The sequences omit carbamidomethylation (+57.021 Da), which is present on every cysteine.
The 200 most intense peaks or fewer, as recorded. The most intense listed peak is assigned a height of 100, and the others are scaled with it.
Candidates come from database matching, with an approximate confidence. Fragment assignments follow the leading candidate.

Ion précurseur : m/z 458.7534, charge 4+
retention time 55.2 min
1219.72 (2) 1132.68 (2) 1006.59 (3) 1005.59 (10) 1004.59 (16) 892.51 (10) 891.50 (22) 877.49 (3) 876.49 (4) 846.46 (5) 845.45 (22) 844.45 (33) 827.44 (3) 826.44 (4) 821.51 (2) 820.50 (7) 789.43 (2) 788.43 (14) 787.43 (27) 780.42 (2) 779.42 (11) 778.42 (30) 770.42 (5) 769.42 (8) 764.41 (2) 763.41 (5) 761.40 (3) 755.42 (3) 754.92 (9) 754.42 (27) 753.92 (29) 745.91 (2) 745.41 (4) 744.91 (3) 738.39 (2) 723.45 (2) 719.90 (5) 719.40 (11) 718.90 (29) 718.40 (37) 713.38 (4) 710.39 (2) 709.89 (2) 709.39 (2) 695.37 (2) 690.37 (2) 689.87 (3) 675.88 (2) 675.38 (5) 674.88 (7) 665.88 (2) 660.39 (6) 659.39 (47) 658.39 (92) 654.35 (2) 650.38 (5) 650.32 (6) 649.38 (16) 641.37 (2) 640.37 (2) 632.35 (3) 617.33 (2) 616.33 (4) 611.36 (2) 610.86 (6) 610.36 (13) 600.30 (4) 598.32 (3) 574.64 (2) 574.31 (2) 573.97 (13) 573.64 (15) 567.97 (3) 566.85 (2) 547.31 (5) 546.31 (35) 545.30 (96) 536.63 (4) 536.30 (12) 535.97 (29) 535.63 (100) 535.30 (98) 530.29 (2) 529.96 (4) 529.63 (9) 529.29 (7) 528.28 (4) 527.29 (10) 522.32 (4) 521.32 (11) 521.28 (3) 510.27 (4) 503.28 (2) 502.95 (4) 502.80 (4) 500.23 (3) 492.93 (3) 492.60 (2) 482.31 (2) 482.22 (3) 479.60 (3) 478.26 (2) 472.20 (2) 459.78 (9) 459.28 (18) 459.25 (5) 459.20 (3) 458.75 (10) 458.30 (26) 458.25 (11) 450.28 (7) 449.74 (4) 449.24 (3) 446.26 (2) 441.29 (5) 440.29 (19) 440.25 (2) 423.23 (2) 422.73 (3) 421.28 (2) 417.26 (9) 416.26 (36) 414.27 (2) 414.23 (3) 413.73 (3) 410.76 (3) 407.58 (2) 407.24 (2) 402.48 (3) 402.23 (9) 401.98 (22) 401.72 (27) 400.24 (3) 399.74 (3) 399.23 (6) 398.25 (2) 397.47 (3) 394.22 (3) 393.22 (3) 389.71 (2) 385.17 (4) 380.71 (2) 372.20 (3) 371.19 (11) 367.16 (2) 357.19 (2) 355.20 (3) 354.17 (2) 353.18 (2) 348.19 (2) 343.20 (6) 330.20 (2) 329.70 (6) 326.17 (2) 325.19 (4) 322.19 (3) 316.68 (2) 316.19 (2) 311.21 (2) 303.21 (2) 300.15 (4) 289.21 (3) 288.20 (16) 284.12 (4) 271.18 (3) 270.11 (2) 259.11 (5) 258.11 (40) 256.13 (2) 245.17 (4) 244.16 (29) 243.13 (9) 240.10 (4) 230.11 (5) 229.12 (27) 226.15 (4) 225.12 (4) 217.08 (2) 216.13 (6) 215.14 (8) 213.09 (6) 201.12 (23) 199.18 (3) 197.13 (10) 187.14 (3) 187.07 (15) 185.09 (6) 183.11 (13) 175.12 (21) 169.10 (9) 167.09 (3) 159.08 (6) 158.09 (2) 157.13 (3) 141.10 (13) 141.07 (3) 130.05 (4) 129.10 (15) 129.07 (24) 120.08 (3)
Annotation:
303.21 y_2+
450.28 y_3+
521.32 y_4+
649.38 y_5+
778.42 y_6+
389.71 y_6++
891.50 y_7+
446.26 y_7++
1004.59 y_8+
502.80 y_8++
1132.68 y_9+
566.85 y_9++
1219.72 y_10+
610.36 y_10++
407.24 y_10+++
674.88 y_11++
718.40 y_12++
753.92 y_13++
502.95 y_13+++
535.30 y_14+++
401.72 y_14++++
573.64 y_15+++
229.12 b_2+
326.17 b_3+
129.10 y_1-H2O+
632.35 y_5-NH3+
316.68 y_5-NH3++
761.40 y_6-NH3+
380.71 y_6-H2O++
665.88 y_11-H2O++
709.39 y_12-H2O++
709.89 y_12-NH3++
744.91 y_13-H2O++
745.41 y_13-NH3++
201.12 a_2+
256.13 int PAS
284.12 int DPA
353.18 int IEQ-H2O
371.19 int IEQ
385.17 int PASE
472.20 int PASES
600.30 int PASESK
120.08 imm. F
372.20 int IEQ iso1
401.98 y_14++++ iso1
402.23 y_14++++ iso2
402.48 y_14++++ iso3
407.58 y_10+++ iso1
503.28 y_13+++ iso1
522.32 y_4+ iso1
535.63 y_14+++ iso1
535.97 y_14+++ iso2
536.30 y_14+++ iso3
573.97 y_15+++ iso1
574.31 y_15+++ iso2
574.64 y_15+++ iso3
610.86 y_10++ iso1
611.36 y_10++ iso2
650.38 y_5+ iso1
675.38 y_11++ iso1
675.88 y_11++ iso2
710.39 y_12-NH3++ iso1
718.90 y_12++ iso1
719.40 y_12++ iso2
719.90 y_12++ iso3
745.91 y_13-NH3++ iso1
754.42 y_13++ iso1
754.92 y_13++ iso2
755.42 y_13++ iso3
779.42 y_6+ iso1
780.42 y_6+ iso2
892.51 y_7+ iso1
1005.59 y_8+ iso1
1006.59 y_8+ iso2
Best hit: IDPASESKLIEQAFRK - firm, 99%
Mods: none
Elemental formula: C81H134N22O26
Mass error: +0.3 ppm
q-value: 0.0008
Neutral mass: 1830.984 Da

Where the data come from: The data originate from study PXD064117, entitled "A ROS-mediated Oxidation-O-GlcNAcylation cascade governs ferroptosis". The biological material was derived from Homo sapiens. The study examines how ferroptosis-induced reactive oxygen species oxidise and activate O-GlcNAc transferase (OGT), which O-GlcNAcylates FOXK2 to drive SLC7A11 transcription and ferroptosis resistance in hepatocellular carcinoma. Immunoprecipitated FOXK2 and gel-purified OGT were digested and analysed by LC-MS/MS to map O-GlcNAcylation and oxidation sites. Experimental condition: material: immunoprecipitated FOXK2 protein; extract: FOXK2 immunoprecipitation, S-Trap digest. Digestion was done with trypsin. Peptides were fragmented with HCD and the spectra were recorded on Orbitrap Fusion Lumos.